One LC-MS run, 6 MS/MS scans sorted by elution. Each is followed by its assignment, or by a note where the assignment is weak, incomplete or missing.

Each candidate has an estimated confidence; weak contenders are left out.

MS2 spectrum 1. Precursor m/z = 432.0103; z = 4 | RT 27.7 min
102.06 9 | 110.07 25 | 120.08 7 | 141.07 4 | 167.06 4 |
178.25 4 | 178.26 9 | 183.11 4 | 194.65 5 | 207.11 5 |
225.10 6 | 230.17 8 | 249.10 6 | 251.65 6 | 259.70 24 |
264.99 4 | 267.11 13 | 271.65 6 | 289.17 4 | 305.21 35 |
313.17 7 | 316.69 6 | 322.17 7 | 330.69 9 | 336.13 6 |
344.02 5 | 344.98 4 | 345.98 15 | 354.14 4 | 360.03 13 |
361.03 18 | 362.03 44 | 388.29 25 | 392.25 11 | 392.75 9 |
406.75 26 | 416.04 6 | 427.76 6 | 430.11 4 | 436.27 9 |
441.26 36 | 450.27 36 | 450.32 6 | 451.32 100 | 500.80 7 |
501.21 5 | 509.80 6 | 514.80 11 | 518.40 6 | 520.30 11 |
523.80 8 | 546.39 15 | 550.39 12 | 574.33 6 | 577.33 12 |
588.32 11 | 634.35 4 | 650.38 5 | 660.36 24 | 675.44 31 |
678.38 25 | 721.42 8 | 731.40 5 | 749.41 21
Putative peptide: K[+304.2071]IEHSFEVK[+304.2071], leaning; [+304.2071]-KIEHSFEVK[+304.2071], doubtful
Fragment annotation (best match): {"y1": 451.32, "y2": 550.39, "b2": 546.39, "b3": 675.44, "b4 2+": 406.75, "b5 2+": 450.27, "b6 2+": 523.80, "b7 2+": 588.32, "b5-H2O 2+": 441.26, "b6-H2O 2+": 514.80, "a2": 518.40, "precursor-NH3 4+": 427.76, "int EHS-H2O": 336.13, "int EHS": 354.14, "int EHSF": 501.21, "imm. E": 102.06, "imm. H": 110.07, "imm. F": 120.08, "whole tag": 305.21}

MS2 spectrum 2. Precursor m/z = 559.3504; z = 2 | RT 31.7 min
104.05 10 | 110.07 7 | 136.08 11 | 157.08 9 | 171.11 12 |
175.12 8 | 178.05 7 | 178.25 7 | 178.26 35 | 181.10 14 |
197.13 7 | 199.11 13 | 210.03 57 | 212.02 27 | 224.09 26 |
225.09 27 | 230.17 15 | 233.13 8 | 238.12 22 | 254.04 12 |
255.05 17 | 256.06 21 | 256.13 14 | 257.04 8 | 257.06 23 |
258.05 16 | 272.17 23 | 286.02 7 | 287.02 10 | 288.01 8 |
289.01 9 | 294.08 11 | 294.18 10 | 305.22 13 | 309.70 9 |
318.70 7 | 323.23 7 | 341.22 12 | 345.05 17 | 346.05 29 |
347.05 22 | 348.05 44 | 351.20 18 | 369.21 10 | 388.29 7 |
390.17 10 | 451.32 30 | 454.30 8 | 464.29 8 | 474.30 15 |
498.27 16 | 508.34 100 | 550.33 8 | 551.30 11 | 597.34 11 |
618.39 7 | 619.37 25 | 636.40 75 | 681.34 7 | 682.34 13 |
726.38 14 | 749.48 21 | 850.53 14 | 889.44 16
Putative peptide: LGPTLQGK[+304.2071], confident
Fragment annotation: {"y1": 451.32, "y2": 508.34, "y3": 636.40, "y4": 749.48, "y5": 850.53, "y6 2+": 474.30, "b2": 171.11, "b4": 369.21, "y3-H2O": 618.39, "y3-NH3": 619.37, "b4-H2O": 351.20, "b5-H2O": 464.29, "a4": 341.22, "int GPT-H2O": 238.12, "int GPT": 256.13, "whole tag": 305.22}

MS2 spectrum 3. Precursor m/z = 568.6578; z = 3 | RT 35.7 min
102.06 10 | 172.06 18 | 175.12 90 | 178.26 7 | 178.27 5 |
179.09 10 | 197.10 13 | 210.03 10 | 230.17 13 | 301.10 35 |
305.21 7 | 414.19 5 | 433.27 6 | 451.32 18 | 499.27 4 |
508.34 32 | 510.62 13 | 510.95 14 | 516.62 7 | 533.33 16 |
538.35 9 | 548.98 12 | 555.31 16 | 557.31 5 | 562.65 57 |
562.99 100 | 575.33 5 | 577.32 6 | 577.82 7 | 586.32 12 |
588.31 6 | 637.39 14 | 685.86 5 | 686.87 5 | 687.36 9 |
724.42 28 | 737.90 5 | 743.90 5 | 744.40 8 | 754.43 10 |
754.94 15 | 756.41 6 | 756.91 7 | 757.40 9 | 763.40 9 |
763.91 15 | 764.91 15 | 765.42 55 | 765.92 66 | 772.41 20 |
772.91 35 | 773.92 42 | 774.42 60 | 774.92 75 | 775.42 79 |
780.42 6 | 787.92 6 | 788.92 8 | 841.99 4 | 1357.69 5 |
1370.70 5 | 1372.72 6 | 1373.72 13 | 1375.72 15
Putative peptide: unidentified

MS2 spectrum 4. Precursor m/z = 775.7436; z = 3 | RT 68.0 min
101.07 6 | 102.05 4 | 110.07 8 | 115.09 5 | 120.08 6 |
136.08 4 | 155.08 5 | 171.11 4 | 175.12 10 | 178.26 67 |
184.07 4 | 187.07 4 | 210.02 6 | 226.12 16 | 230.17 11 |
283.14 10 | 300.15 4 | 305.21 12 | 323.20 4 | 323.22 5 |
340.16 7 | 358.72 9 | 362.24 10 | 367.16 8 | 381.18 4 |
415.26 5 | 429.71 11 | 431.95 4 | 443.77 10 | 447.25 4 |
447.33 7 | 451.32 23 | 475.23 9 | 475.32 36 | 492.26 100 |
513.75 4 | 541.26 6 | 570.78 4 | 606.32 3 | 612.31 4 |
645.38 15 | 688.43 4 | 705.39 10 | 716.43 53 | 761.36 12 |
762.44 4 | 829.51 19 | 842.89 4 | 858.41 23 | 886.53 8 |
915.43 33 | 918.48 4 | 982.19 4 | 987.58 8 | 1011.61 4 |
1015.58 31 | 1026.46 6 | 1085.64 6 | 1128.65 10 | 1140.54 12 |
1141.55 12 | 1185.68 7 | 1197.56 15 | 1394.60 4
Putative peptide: [+304.2071]-GLP[+15.9949]GALGEIGPQGPPGDP[+15.9949]GFR, leaning
Fragment annotation: {"y1": 175.12, "y4": 492.26, "y7": 761.36, "y7 2+": 381.18, "y8": 858.41, "y8 2+": 429.71, "y9": 915.43, "y11": 1140.54, "y11 2+": 570.78, "y12": 1197.56, "b1": 362.24, "b2": 475.32, "b4": 645.38, "b5": 716.43, "b6": 829.51, "b7": 886.53, "b8": 1015.58, "b9": 1128.65, "b10": 1185.68, "y4-NH3": 475.23, "y10-NH3": 1026.46, "a2": 447.33, "a5": 688.43, "a8": 987.58, "int GP": 155.08, "int LG": 171.11, "int GE": 187.07, "int PQ": 226.12, "int GPQ": 283.14, "int LGE": 300.15, "int GPQG": 340.16, "int PPGD": 367.16, "int P[+15.9949]GALGE": 541.26, "imm. Q": 101.07, "imm. E": 102.05, "imm. F": 120.08, "whole tag": 305.21, "y11 M+1": 1141.55}

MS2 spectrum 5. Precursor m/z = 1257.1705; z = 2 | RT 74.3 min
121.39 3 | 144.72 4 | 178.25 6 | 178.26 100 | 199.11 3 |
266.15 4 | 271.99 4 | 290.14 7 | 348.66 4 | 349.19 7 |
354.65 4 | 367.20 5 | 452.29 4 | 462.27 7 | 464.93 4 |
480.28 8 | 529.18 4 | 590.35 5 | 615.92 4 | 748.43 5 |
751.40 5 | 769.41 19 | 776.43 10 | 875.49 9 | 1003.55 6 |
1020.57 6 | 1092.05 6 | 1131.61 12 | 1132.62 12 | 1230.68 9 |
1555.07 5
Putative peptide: [+304.2071]-EVGWVQQVPNTTTPPATLPSS, fairly confident
Fragment annotation: {"y3": 290.14, "y8": 769.41, "b3": 590.35, "b4": 776.43, "b5": 875.49, "b6": 1003.55, "b7": 1131.61, "b8": 1230.68, "y8-H2O": 751.40, "a4": 748.43, "int PPA": 266.15, "int TPPA": 367.20, "int PPATL": 480.28, "b7 M+1": 1132.62}

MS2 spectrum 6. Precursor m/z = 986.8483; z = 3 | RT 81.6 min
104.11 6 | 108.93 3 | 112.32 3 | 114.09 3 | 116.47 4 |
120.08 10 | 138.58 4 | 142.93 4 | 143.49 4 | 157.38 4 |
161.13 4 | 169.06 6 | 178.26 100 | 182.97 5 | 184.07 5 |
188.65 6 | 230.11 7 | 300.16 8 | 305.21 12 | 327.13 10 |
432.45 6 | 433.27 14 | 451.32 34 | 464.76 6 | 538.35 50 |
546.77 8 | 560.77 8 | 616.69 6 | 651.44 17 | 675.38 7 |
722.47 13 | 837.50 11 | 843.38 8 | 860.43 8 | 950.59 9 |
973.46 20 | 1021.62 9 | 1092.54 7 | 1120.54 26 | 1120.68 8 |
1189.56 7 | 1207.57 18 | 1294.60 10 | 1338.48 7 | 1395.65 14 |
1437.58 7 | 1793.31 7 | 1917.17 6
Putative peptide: [+304.2071]-QQNSN[-17.0265]GGFSSTQDTVVALDALSK[+304.2071], leaning
Fragment annotation: {"y1": 451.32, "y2": 538.35, "y3": 651.44, "y4": 722.47, "y5": 837.50, "y6": 950.59, "y7": 1021.62, "b1": 433.27, "b3": 675.38, "b7": 973.46, "b8": 1120.54, "b9": 1207.57, "b10": 1294.60, "b11": 1395.65, "b9-H2O": 1189.56, "a8": 1092.54, "int TQ": 230.11, "int ALD": 300.16, "imm. F": 120.08, "whole tag": 305.21}

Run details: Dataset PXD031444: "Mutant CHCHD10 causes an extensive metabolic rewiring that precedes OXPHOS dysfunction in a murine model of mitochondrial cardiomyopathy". The sample is from Mus musculus. Sample conditions: material: heart. The proteins had been digested by trypsin. These are HCD spectra acquired on Orbitrap Fusion Lumos.